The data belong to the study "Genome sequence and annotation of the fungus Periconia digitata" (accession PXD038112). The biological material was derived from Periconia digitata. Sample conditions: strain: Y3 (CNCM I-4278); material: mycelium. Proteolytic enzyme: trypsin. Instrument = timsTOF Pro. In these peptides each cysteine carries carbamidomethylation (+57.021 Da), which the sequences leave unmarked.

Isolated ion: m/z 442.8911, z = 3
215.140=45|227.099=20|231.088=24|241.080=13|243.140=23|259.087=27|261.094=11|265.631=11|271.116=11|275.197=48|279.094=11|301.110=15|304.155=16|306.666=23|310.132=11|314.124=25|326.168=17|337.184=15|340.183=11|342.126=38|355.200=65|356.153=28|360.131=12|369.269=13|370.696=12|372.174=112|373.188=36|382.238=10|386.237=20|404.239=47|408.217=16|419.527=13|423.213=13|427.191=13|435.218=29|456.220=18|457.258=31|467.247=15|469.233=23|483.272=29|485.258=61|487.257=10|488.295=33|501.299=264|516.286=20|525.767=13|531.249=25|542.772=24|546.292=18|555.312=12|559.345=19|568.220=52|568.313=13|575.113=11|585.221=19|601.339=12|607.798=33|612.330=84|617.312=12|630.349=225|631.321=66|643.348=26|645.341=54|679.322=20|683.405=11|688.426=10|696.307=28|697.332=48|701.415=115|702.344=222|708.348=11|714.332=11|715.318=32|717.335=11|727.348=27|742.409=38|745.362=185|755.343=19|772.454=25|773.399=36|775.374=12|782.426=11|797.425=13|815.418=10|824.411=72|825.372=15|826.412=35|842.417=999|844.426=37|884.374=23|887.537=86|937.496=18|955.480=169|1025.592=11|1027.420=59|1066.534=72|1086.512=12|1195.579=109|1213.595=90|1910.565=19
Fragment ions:
  215.140 a2+
  227.099 EP internal
  306.666 y5-H2O++
  326.168 LPD internal
  340.183 ELP internal
  342.126 PDE internal
  372.174 b3+
  373.188 y6++
  386.237 y3-H2O+
  467.247 b4-H2O+
  485.258 b4+
  501.299 y4+
  542.772 y9++
  568.220 PDEPE internal
  612.330 y5-H2O+
  630.349 y5+
  679.322 b6-H2O+
  697.332 b6+
  727.348 y6-H2O+
  745.362 y6+
  824.411 y7-H2O+
  842.417 y7+
  937.496 y8-H2O+
  1066.534 y9-H2O+
  1195.579 y10-H2O+
  1213.595 y10+
What it could be:
* IEELPDEPEKK (0.99)
Modifications: none
Chemical formula: C58H95N13O22
Mass error: -15.0 ppm
Matched intensity: 56%
Bonds covered: 7 of 10
Taxon: Periconia digitata
Order not shown by the fragments: P8-K11